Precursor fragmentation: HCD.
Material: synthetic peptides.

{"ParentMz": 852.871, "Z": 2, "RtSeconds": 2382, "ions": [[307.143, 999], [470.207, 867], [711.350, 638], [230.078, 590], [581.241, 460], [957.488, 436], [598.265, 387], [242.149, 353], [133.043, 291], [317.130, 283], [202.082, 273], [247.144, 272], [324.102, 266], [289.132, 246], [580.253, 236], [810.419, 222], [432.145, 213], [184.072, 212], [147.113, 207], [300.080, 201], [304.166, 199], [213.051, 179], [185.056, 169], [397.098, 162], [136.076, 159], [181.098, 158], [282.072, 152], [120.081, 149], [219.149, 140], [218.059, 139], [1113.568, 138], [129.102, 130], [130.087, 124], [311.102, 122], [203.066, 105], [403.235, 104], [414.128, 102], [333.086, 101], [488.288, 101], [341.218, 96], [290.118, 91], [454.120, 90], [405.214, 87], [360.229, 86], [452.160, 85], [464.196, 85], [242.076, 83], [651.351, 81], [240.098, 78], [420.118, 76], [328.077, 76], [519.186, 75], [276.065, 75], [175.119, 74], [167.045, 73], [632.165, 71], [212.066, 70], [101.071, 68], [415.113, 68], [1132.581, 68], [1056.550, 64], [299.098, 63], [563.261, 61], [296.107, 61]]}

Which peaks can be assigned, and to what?
Q immonium 101.071 | F immonium 120.081 | y1-H2O 129.102 | y1-NH3 130.087 | C(cam) immonium 133.043 | Y immonium 136.076 | y1 147.113 | internal DS-H2O 185.056 | a2 202.082 | internal DS 203.066 | b2-H2O 212.066 | b2-NH3 213.051 | internal C(cam)G 218.059 | internal VF-CO 219.149 | b2 230.078 | internal LQ 242.149 | internal VF 247.144 | internal DC(cam) 276.065 | y2-H2O 289.132 | y2-NH3 290.118 | internal YC(cam)-CO 296.107 | b3-H2O 299.098 | b3-NH3 300.080 | internal GVF 304.166 | y2 307.143 | internal C(cam)GV 317.130 | internal YC(cam) 324.102 | internal DC(cam)G 333.086 | internal VLQ 341.218 | internal FVL 360.229 | internal GVFV 403.235 | internal LQY 405.214 | b4-H2O 414.128 | b4-NH3 415.113 | internal SDC(cam)G 420.118 | internal QYC(cam) 452.160 | internal C(cam)GVF 464.196 | y3 470.207 | internal FVLQ 488.288 | y4-H2O 580.253 | y4-NH3 581.241 | y4 598.265 | b6-NH3 632.165 | y5 711.350 | y6 810.419 | y7 957.488 | y8 1056.550 | y9 1113.568

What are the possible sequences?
{"NDSDC(cam)GVFVLQYC(cam)K": "99%"}

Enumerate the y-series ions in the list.
y1, y2, y3, y4, y5, y6, y7, y8 and y9.

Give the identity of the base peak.
Ion y2 is the peak at m/z 307.143: the last 2 residues (CK), charge 1+.

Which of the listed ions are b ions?
b2.

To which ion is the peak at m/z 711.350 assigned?
The peak at m/z 711.350 is y5: the last 5 residues (LQYCK), charge 1+.